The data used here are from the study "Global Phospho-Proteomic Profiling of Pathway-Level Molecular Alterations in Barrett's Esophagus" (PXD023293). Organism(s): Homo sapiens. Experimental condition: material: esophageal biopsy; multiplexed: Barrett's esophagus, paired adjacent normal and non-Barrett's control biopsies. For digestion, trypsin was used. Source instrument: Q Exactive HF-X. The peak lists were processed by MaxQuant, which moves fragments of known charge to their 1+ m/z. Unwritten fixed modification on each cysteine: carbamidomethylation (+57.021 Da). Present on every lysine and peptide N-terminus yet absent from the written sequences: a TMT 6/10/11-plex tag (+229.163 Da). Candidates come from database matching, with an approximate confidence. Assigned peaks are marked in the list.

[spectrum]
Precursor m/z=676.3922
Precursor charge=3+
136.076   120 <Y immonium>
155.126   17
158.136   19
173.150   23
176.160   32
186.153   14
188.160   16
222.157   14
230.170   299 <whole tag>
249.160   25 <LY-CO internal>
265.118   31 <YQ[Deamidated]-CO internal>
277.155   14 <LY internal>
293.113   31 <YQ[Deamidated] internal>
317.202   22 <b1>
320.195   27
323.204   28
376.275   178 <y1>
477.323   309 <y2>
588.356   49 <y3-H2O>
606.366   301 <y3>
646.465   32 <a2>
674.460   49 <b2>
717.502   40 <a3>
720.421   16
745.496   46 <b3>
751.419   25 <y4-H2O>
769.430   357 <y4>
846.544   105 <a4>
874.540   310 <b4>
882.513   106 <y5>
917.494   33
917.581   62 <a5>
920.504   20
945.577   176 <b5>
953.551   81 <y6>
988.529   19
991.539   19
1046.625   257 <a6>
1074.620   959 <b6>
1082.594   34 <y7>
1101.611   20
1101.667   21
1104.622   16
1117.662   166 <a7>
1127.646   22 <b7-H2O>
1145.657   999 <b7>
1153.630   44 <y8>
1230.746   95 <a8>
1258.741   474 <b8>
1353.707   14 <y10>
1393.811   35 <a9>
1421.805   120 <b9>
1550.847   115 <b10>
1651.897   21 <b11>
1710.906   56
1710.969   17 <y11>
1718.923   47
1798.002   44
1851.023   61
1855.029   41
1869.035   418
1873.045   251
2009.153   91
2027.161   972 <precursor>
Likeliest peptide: SKAEAEALYQ[Deamidated]TK
Conf.: near certain
Modifications: deamidation on Q10
Chemical formula: C82[13C]12H154N17[15N]3O28
Theoretical neutral mass: 2026.1555 Da
Matched intensity: 84%
Precursor neutral mass: 2026.155 Da